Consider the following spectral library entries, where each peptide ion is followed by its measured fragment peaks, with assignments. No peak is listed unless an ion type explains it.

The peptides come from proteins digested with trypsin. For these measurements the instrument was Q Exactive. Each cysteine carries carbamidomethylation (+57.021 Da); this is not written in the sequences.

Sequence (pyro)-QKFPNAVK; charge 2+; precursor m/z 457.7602
  (120.081;21) Imm-F
  (129.103;100) y1-18
  (130.087;25) y1-17
  (143.118;5) int AV-28
  (147.113;24) y1
  (171.113;3) int AV
  (186.087;5) int NA
  (212.104;23) int PN
  (217.134;2) int FP-28
  (222.124;27) b2-18
  (223.108;2) b2-17
  (240.135;32) b2
  (245.129;2) int FP
  (246.182;7) y2
  (264.661;2) y5^2
  (283.141;53) int PNA
  (285.156;3) int NAV
  (317.219;9) y3
  (359.172;4) int FPN
  (359.208;8) a3
  (369.194;20) b3-18
  (382.211;18) int PNAV
  (387.203;23) b3
  (414.236;3) y4-17
  (430.209;8) int FPNA
  (484.259;2) b4
  (528.317;50) y5
  (581.273;3) b5-17
  (598.299;6) b5
  (641.342;5) a6
  (652.311;2) b6-17
  (669.331;7) b6
  (675.384;11) y6
Estimated probability: 99%